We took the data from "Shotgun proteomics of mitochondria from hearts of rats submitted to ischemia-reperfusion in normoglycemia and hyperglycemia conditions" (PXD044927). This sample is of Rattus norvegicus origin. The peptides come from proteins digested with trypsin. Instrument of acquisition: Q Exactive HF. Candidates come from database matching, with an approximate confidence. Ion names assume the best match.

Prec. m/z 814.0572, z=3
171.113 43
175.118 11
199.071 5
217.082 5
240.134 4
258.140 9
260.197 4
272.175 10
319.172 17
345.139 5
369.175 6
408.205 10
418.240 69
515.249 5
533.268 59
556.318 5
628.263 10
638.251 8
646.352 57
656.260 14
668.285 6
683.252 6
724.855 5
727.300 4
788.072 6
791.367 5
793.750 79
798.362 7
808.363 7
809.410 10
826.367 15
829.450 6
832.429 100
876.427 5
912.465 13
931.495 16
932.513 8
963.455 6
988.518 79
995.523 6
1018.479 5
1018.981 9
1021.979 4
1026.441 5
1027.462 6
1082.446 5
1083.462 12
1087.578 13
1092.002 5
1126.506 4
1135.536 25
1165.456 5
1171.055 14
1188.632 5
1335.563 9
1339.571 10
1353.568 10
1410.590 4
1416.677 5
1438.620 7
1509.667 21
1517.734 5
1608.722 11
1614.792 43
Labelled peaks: 175.118 [y1]; 319.172 [y3]; 418.240 [y4]; 533.268 [y5]; 646.352 [y6]; 832.429 [y7]; 931.495 [y8]; 988.518 [y9]; 1087.578 [y10]; 1188.632 [y11]; 1416.677 [y12]; 1517.734 [y13]; 1614.792 [y14]; 876.427 [y15++]; 963.455 [y17++]; 1092.002 [y19++]; 1135.536 [y20++]; 1171.055 [y21++]; 171.113 [b2]; 258.140 [b3]; 515.249 [b5]; 826.367 [b8]; 1353.568 [b12]; 1509.667 [b14]; 1608.722 [b15]; 408.205 [y7-NH3++]; 1018.479 [y18-H2O++]; 1018.981 [y18-NH3++]; 1126.506 [y20-H2O++]; 240.134 [b3-H2O]; 369.175 [b4-H2O]; 808.363 [b8-H2O]; 1335.563 [b12-H2O]; 668.285 [b12-H2O++]; 199.071 [int. SE-H2O]; 217.082 [int. SE]; 345.139 [int. SEQ]
Sequence: VASEQSSHPTC(nem)TVGVWIDVGSR [99%]
Modifications: N-ethylmaleimide on C11; Intensity explained: 73%; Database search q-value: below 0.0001; Protein: Cytochrome b-c1 complex subunit 1, mitochondrial (Uqcrc1, Q68FY0)